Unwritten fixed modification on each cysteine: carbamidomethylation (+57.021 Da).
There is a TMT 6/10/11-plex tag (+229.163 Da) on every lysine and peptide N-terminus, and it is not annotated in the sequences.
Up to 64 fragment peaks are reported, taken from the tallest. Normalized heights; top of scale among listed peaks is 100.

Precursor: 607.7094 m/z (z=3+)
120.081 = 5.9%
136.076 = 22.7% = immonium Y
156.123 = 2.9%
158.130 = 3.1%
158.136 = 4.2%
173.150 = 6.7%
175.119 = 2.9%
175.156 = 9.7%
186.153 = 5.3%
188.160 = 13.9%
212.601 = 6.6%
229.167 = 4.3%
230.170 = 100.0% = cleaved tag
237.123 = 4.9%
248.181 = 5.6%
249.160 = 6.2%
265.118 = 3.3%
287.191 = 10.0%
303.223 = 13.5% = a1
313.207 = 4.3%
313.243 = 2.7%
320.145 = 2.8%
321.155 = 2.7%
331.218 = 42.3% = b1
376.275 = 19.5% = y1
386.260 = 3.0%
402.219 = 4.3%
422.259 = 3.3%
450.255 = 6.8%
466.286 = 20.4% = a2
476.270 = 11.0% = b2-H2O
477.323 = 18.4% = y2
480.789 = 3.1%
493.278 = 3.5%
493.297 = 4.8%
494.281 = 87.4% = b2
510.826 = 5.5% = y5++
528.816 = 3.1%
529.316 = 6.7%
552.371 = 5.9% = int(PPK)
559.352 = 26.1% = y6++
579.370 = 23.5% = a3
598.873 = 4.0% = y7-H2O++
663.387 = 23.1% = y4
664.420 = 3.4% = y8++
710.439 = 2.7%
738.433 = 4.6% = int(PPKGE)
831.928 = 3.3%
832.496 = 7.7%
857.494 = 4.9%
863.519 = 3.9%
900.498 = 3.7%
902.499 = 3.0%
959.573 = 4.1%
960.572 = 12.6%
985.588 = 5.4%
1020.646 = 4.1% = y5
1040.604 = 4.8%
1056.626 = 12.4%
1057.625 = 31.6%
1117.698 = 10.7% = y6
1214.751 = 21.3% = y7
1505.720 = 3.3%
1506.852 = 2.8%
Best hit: TYIPPKGETK
Estimated confidence: 99%
PTMs: only the fixed ones | Cleavages seen: 8 of 9

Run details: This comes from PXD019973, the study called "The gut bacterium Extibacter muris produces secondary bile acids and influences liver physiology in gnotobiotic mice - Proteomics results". Derived from Mus musculus. Recorded for this sample: material: liver. The protease used was trypsin. Instrument | Q Exactive HF.